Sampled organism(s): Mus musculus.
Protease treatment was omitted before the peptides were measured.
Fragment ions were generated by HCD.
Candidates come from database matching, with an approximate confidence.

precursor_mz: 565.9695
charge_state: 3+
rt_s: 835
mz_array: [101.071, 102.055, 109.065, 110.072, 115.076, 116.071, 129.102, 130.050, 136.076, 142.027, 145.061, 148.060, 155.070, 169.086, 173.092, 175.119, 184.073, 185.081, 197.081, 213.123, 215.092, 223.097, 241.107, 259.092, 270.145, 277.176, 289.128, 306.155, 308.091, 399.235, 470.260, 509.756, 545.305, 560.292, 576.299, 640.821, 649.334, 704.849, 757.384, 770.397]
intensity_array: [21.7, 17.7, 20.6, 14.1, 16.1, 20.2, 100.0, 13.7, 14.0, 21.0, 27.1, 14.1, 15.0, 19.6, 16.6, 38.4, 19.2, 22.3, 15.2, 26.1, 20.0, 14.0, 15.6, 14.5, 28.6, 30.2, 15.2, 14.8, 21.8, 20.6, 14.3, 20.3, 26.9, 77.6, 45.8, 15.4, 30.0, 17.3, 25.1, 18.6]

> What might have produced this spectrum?
RLEQRQQPDEQLR [99%]

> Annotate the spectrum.
mz,ion
175.119,y1
545.305,y4
757.384,y6
649.334,y10++
770.397,y12++
399.235,b3
470.260,b7++
576.299,b9++
640.821,b10++
704.849,b11++
560.292,p-NH3+++
101.071,immonium Q
102.055,immonium E

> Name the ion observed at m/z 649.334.
Ion: y10++. m/z: 649.334. Corresponds to the last 10 residues (QRQQPDEQLR), charge 2+.

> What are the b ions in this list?
b3, b7, b9, b10 and b11.

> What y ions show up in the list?
y1, y4, y6, y10 and y12.

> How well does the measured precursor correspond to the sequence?
The calculated m/z comes out at 565.9677, for an error of +3.2 ppm.